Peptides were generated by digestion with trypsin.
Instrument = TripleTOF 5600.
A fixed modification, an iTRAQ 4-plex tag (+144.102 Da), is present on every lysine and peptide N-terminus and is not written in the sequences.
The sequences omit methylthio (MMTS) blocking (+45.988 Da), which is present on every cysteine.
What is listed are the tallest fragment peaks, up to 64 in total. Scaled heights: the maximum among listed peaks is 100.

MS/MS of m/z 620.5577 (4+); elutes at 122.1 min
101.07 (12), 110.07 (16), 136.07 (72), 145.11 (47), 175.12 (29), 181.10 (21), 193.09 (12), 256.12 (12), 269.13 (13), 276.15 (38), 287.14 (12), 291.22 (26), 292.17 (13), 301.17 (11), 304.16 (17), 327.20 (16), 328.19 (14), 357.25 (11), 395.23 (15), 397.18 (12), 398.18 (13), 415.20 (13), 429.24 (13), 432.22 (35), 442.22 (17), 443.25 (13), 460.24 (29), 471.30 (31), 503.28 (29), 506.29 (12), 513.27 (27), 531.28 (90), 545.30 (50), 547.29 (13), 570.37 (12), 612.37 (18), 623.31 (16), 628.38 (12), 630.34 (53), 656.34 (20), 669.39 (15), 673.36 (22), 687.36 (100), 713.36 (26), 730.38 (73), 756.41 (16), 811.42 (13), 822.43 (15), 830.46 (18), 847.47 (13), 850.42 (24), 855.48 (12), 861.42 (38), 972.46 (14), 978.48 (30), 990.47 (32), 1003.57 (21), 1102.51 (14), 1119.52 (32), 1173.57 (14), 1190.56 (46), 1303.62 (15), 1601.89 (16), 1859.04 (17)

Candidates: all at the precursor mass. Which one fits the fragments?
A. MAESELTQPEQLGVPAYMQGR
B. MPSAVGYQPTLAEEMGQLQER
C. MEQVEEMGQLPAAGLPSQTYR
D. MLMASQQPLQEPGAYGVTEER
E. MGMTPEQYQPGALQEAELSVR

MPSAVGYQPTLAEEMGQLQER, candidate B.

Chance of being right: 99%
Peaks accounted for: 101.07 -> imm. Q, 136.07 -> imm. Y, 145.11 -> tag ion, 175.12 -> y1, 276.15 -> b1, 287.14 -> y2-NH3, 304.16 -> y2, 415.20 -> y3-NH3, 432.22 -> y3, 442.22 -> b3-H2O, 460.24 -> b3, 503.28 -> a4, 513.27 -> b4-H2O, 531.28 -> b4, 545.30 -> y4, 630.34 -> b5, 656.34 -> y5-NH3, 673.36 -> y5, 687.36 -> b6, 713.36 -> y6-NH3, 730.38 -> y6, 822.43 -> a7, 850.42 -> b7, 861.42 -> y7, 972.46 -> y8-H2O, 978.48 -> b8, 990.47 -> y8, 1119.52 -> y9, 1190.56 -> y10, 1303.62 -> y11